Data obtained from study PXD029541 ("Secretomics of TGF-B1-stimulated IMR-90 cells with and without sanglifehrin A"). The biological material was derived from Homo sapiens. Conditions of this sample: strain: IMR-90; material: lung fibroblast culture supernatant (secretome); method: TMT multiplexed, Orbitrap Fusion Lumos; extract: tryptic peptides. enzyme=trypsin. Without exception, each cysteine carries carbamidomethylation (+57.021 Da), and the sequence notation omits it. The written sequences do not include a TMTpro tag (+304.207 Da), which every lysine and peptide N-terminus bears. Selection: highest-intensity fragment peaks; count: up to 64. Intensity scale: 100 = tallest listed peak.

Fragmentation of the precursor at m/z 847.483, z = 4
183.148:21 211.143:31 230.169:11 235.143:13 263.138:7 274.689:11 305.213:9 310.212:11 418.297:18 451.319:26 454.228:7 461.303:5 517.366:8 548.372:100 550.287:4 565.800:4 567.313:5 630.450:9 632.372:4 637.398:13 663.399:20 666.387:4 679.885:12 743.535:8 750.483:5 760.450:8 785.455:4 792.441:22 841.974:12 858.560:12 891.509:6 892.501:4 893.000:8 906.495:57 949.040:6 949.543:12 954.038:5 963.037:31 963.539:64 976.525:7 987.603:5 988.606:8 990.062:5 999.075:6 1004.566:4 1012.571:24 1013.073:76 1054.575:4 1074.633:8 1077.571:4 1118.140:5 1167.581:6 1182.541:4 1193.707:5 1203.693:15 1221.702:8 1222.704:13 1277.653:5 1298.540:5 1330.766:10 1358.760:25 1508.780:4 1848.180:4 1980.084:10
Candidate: IVLLDESFHPLNELVPLVYVEDPK (confidence 99%)
PTMs: only the fixed ones
Monoisotopic mass: 3385.9034 Da
Share of listed intensity explained: 71%
Backbone bonds with an ion: 19 of 23
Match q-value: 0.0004
Protein: Alpha-2-macroglobulin (A2M, Q7SIH1)
Location: 148-171
Organism: Bos taurus
Observed mass: 3385.903 Da
Order not fixed by the main ion series: P10-N12, P16-V18
Annotation:
- 183.15: internal PL-CO
- 211.14: internal PL
- 235.14: internal VY-CO
- 263.14: internal VY
- 274.69: y2++
- 305.21: whole tag
- 310.21: internal LVP
- 418.30: b1+
- 451.32: y1+
- 454.23: internal PLNE
- 517.37: b2+
- 548.37: y2+
- 567.31: internal PLNEL
- 630.45: b3+
- 663.40: y3+
- 679.89: b9++
- 743.54: b4+
- 792.44: y4+
- 841.97: b12++
- 858.56: b5+
- 891.51: y5+
- 906.50: b13++
- 954.04: b14-H2O++
- 963.04: b14++
- 963.54: b14++ M+1
- 987.60: b6+
- 1012.57: b15++
- 1054.58: y6+
- 1074.63: b7+
- 1193.71: a8+
- 1203.69: b8-H2O+
- 1221.70: b8+
- 1330.77: a9+
- 1358.76: b9+